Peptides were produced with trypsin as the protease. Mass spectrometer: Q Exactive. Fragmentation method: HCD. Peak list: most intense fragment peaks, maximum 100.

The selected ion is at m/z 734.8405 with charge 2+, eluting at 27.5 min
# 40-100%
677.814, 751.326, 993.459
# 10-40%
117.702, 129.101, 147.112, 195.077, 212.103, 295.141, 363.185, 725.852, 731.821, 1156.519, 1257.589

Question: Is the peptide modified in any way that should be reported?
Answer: Yes. Modification(s): a diglycine remnant of ubiquitin on K5 and carbamidomethylation on C8.

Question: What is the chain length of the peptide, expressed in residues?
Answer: The peptide is 11 residues long.

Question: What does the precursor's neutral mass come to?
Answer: 1467.666 Da, where the mass equals 2 times (m/z − 1.00728).

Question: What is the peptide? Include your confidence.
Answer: {"NPTYK[+114.0429]EVC[+57.0215]SEK": "confident"}

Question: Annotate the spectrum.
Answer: 147.112 = y1+ | 363.185 = y3+ | 751.326 = y6+ | 993.459 = y7+ | 1156.519 = y8+ | 1257.589 = y9+ | 677.814 = y10++ | 212.103 = b2+ | 129.101 = y1-H2O+ | 195.077 = b2-NH3+ | 295.141 = b3-H2O+

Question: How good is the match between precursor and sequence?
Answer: The m/z should be 734.8405 in theory, so the error is 0.0 ppm.

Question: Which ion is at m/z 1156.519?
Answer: m/z 1156.519: y8+, the last 8 residues (YKEVCSEK), charge 1+.

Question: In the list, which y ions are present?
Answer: y1, y3, y6, y7, y8, y9 and y10.

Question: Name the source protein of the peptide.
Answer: Mitochondrial peptide methionine sulfoxide reductase (Msra, Q9D6Y7), residues 100 to 110.